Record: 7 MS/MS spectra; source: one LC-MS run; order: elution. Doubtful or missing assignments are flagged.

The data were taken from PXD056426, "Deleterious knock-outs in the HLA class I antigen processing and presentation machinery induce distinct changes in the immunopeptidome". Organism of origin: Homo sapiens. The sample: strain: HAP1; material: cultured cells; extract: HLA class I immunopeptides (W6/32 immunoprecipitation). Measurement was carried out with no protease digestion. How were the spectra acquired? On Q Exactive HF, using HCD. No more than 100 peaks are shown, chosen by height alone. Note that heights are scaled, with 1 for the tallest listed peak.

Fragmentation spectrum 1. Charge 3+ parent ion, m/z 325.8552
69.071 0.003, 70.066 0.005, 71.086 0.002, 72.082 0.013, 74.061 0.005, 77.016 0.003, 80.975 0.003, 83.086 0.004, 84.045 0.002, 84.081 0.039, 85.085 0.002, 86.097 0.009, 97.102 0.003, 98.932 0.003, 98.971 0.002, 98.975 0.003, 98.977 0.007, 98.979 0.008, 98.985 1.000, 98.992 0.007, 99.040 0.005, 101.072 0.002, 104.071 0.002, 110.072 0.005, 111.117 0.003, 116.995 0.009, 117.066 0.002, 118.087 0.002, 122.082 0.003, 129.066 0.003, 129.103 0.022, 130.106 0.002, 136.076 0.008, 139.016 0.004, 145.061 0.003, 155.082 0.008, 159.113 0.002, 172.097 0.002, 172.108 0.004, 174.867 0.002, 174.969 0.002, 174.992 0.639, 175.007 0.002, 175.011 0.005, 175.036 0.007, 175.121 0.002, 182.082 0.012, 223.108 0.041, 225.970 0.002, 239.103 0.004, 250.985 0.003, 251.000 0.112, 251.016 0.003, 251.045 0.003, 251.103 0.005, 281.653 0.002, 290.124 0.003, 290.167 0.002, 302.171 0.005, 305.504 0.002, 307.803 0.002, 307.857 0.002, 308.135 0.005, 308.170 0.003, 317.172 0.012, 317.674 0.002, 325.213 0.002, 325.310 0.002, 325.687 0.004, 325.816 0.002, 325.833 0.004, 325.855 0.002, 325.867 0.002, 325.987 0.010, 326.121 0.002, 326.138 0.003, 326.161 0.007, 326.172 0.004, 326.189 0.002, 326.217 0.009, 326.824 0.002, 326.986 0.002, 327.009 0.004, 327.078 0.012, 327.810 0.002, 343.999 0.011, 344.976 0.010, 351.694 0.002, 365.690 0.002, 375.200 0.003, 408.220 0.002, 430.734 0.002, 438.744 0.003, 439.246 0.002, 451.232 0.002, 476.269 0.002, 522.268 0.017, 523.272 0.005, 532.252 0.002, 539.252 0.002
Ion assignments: none made
ID: no peptide assigned

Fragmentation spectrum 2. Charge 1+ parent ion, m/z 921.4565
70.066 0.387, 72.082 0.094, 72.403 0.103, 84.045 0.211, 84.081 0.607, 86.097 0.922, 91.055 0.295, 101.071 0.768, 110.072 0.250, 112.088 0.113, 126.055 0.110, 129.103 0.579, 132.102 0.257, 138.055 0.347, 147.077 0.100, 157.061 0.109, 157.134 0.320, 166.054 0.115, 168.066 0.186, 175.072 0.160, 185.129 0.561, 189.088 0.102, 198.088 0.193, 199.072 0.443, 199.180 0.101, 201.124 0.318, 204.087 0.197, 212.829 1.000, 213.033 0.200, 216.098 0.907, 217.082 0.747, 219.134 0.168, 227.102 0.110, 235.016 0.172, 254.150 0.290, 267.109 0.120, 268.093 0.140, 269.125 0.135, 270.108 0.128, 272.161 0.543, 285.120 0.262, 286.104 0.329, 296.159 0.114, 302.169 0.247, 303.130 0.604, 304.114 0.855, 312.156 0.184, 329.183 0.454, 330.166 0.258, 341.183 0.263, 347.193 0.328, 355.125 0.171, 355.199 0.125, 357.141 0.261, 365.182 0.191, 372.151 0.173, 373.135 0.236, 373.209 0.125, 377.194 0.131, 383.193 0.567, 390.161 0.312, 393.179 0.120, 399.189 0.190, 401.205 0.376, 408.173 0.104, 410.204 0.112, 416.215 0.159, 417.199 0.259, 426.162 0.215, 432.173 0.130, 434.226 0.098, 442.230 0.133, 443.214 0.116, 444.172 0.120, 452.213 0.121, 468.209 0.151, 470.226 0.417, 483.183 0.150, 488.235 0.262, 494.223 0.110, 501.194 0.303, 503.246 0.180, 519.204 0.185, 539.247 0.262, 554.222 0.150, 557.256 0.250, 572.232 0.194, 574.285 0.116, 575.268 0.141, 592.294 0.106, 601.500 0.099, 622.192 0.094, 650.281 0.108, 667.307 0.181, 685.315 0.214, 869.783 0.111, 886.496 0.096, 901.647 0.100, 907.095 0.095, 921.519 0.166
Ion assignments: 132.102 y1 +L; 219.134 y2 +S; 347.193 y3 +Q; 434.226 y4 +S; 185.129 b2 +AL; 272.161 b3 +S; 401.205 b4 +E; 488.235 b5 +S; 575.268 b6 +S; 201.124 y2-18; 329.183 y3-18; 416.215 y4-18; 417.199 y4-17; 503.246 y5-18; 383.193 b4-18; 470.226 b5-18; 557.256 b6-18; 685.315 b7-18; 157.134 a2; 373.209 a4; 285.120 int. SSQ-18; 286.104 int. SES-18; 303.130 int. SSQ; 304.114 int. SES; 312.156 int. LSE-18; 330.166 int. LSE; 390.161 int. SSQS; 432.173 int. ESSQ; 84.045 imm. E-18; 86.097 imm. L/I; 101.071 imm. Q
ID: ALSESSQSL - 0.95

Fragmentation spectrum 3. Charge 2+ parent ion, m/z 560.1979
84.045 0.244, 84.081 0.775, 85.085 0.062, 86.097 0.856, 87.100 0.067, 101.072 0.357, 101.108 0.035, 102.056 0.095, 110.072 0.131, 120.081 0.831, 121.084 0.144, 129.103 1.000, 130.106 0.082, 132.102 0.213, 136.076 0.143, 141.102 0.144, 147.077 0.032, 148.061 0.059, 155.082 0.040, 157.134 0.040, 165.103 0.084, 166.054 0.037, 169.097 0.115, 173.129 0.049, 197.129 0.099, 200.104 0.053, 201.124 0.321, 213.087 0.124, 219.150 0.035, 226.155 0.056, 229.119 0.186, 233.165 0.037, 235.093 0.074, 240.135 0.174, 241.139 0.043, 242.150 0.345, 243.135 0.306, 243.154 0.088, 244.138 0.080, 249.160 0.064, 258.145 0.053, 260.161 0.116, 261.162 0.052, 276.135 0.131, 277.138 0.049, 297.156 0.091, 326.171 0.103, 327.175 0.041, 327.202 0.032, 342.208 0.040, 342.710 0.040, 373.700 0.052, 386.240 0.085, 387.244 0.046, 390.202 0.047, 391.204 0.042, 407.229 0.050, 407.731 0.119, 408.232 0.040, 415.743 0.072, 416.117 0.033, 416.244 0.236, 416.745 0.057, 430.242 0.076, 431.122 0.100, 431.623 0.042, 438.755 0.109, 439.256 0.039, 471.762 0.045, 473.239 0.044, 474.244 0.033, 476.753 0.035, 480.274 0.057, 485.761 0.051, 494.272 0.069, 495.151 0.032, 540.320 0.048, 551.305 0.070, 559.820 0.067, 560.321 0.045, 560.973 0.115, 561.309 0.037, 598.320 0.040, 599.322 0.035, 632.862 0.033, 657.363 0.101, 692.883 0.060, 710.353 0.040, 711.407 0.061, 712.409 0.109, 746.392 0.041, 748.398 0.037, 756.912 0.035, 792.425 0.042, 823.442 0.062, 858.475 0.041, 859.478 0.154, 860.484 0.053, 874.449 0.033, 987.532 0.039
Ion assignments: none made
ID: unassigned

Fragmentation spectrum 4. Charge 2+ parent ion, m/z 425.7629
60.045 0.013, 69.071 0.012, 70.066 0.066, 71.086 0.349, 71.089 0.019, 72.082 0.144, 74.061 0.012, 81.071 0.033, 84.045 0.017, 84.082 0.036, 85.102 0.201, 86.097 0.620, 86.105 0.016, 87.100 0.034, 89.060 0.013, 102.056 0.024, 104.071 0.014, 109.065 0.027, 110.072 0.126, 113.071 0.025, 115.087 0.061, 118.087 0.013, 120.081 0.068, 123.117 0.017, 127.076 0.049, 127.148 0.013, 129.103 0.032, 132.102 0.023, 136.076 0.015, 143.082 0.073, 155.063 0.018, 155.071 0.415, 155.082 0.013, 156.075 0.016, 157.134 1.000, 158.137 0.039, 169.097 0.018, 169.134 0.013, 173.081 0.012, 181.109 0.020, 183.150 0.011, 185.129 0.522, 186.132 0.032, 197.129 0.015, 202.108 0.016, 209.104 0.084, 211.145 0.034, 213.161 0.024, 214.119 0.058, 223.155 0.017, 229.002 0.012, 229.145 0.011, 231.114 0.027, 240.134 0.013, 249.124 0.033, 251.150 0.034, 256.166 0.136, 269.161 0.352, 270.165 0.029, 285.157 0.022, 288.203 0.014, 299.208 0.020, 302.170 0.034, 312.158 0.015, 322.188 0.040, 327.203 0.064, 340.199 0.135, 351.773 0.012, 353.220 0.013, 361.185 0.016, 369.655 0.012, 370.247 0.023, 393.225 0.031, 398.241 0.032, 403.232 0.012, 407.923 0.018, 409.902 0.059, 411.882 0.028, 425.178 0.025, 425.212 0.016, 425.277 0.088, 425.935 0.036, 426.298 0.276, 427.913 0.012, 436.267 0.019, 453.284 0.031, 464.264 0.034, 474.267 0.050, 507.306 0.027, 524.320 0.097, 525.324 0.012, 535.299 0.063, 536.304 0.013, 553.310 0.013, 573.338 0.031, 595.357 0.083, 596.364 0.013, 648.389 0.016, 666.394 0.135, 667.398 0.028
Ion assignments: 132.102 y1 +I; 269.161 y2 +H; 340.199 y3 +A; 453.284 y4 +L; 524.320 y5 +A; 595.357 y6 +A; 666.394 y7 +A; 185.129 b2 +AL; 256.166 b3 +A; 327.203 b4 +A; 398.241 b5 +A; 251.150 y2-18; 322.188 y3-18; 157.134 a2; 299.208 a4; 370.247 a5; 115.087 int. AA-28; 143.082 int. AA; 181.109 int. AH-28; 209.104 int. AH; 214.119 int. AAA; 393.225 int. ALAH; 86.097 imm. L/I; 110.072 imm. H; 87.100 imm. L/I 13C; 158.137 a2 13C; 186.132 b2 13C; 270.165 y2 13C; 525.324 y5 13C; 596.364 y6 13C; 667.398 y7 13C
ID: ALAAALAHI - 0.98

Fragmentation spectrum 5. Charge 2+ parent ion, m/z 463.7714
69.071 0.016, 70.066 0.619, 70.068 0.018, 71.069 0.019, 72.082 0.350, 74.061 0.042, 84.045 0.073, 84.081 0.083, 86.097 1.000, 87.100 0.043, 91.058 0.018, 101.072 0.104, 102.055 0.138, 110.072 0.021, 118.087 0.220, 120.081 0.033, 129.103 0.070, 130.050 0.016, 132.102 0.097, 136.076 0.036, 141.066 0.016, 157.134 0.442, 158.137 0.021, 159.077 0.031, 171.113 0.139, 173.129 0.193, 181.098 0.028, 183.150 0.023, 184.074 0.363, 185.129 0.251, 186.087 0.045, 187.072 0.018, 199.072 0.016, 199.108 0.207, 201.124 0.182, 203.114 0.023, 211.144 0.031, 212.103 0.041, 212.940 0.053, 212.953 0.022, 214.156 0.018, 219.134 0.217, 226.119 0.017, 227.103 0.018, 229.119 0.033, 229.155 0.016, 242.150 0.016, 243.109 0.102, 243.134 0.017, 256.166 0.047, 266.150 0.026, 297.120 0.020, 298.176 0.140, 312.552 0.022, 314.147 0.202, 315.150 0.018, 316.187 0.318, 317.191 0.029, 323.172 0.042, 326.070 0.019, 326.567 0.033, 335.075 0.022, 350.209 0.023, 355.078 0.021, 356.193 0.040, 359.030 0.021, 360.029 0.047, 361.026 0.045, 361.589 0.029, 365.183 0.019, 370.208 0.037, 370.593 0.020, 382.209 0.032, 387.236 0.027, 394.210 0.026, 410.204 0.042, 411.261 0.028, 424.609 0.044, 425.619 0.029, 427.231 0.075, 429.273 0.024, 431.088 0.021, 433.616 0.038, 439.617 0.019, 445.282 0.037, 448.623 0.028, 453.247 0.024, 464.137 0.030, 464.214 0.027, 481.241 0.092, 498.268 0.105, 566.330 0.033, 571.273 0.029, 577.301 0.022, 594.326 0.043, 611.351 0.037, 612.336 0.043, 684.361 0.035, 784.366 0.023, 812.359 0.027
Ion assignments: 118.087 y1 +V; 219.134 y2 +T; 316.187 y3 +P; 429.273 y4 +I; 185.129 b2 +AL; 256.166 b3 +A; 370.208 b4 +N; 498.268 b5 +Q; 611.351 b6 +I; 201.124 y2-18; 298.176 y3-18; 411.261 y4-18; 481.241 b5-17; 594.326 b6-17; 157.134 a2; 171.113 int. PT-28; 181.098 int. PT-18; 183.150 int. IP-28; 186.087 int. AN; 199.108 int. PT; 211.144 int. IP; 214.156 int. QI-28; 242.150 int. QI; 243.109 int. NQ; 314.147 int. ANQ; 356.193 int. NQI; 427.231 int. LANQ; 453.247 int. NQIP; 70.066 imm. P; 72.082 imm. V; 74.061 imm. T; 84.045 imm. Q-17; 86.097 imm. L/I; 101.072 imm. Q; 71.069 imm. P 13C; 87.100 imm. L/I 13C; 158.137 a2 13C; 315.150 int. ANQ 13C; 317.191 y3 13C
ID: ALANQIPTV - 0.98

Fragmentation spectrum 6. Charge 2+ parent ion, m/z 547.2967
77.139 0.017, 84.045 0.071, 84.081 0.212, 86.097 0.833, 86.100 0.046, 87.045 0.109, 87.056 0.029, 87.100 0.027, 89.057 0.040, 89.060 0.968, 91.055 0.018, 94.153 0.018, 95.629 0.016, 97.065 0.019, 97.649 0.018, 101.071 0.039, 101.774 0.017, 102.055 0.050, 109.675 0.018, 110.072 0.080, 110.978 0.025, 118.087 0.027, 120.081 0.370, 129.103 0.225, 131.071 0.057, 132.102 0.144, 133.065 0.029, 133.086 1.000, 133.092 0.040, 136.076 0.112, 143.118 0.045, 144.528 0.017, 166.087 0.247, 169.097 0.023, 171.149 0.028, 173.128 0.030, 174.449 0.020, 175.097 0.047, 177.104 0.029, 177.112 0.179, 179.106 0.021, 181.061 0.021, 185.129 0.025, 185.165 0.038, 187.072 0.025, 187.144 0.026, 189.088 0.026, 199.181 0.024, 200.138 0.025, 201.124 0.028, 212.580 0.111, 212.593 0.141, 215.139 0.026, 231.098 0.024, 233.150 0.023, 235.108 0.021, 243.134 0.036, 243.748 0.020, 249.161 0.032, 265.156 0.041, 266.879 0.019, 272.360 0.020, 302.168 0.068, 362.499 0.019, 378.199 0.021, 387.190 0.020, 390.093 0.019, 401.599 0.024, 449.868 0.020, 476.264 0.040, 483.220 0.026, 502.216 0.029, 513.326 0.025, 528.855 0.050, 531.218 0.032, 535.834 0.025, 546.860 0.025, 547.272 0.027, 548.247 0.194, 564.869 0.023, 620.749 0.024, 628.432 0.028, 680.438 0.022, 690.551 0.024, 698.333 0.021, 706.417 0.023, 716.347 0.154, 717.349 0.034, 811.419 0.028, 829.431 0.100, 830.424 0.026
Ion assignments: 166.087 y1 +F; 265.156 y2 +V; 387.190 b3 +KEE; 502.216 b4 +D; 716.347 b6 +TI; 829.431 b7 +L; 698.333 b6-18; 811.419 b7-18; 84.045 imm. E-18; 84.081 imm. K-17; 86.097 imm. L/I; 102.055 imm. E; 120.081 imm. F; 717.349 b6 13C
ID: KEEDTILVF - 0.80; or anything else - 0.20

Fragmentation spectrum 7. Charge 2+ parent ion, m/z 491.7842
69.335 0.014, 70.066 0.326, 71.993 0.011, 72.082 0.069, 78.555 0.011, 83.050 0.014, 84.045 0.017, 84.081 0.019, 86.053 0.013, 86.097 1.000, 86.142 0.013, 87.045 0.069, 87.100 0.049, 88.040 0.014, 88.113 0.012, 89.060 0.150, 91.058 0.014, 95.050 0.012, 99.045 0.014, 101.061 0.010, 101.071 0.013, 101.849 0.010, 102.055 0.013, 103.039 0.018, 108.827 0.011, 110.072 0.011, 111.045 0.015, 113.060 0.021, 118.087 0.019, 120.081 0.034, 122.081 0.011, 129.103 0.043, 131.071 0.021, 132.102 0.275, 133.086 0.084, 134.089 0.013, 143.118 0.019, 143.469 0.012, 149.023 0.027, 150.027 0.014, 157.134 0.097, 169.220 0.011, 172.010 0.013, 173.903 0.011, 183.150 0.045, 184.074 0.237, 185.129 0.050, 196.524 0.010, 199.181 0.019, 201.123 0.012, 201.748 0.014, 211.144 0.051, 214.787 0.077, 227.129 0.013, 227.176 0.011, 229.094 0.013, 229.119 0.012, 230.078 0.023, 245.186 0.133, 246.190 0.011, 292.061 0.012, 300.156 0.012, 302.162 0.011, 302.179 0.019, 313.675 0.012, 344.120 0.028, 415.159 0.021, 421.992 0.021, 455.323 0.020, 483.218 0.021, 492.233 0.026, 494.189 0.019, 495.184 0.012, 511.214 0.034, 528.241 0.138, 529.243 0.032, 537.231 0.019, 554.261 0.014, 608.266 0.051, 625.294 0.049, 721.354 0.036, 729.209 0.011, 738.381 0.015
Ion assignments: 132.102 y1 +L; 245.186 y2 +L; 455.323 y4 +PL; 185.129 b2 +AL; 300.156 b3 +D; 528.241 b5 +NN; 625.294 b6 +P; 738.381 b7 +L; 227.176 y2-18; 511.214 b5-17; 608.266 b6-17; 721.354 b7-17; 157.134 a2; 183.150 int. PL-28; 201.123 int. LD-28; 211.144 int. PL; 229.094 int. NN; 229.119 int. LD; 230.078 int. DN; 344.120 int. DNN; 70.066 imm. P; 86.097 imm. L/I; 88.040 imm. D; 87.100 imm. L/I 13C; 246.190 y2 13C; 529.243 b5 13C
ID: ALDNNPLLL - 0.90